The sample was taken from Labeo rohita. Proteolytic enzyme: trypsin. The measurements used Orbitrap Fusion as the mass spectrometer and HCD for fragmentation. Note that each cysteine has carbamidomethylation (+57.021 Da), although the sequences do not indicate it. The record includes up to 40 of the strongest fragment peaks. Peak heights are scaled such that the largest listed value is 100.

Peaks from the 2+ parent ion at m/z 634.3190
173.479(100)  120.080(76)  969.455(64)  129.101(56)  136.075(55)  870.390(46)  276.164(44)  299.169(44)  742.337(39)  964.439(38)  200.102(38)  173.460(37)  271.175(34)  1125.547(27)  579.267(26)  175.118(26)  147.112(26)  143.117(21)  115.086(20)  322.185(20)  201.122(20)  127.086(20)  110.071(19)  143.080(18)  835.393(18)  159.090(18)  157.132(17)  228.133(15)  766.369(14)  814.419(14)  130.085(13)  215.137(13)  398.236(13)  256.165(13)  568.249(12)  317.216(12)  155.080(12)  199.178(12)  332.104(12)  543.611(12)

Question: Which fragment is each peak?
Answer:
mz,ion
969.455,y8
136.075,Imm-Y
870.390,y7
276.164,y2
299.169,b3
742.337,y6
200.102,b2
271.175,a3
1125.547,y10
579.267,y5
175.118,y1
115.086,a1
143.080,b1
228.133,internal-VQ
398.236,b4
256.165,internal-GVV

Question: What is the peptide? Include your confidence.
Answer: [Carbamyl]-VGVVQYSTDTR
Confidence: high
Close rivals: -

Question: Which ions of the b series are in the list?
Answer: b1, b2, b3 and b4.

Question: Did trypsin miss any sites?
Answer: No.

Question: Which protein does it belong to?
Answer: Collagen alpha-1(XII) chain (ROHU_016329, A0A498NK49), residues 1225 to 1235 (other genes whose proteins hold it: 1).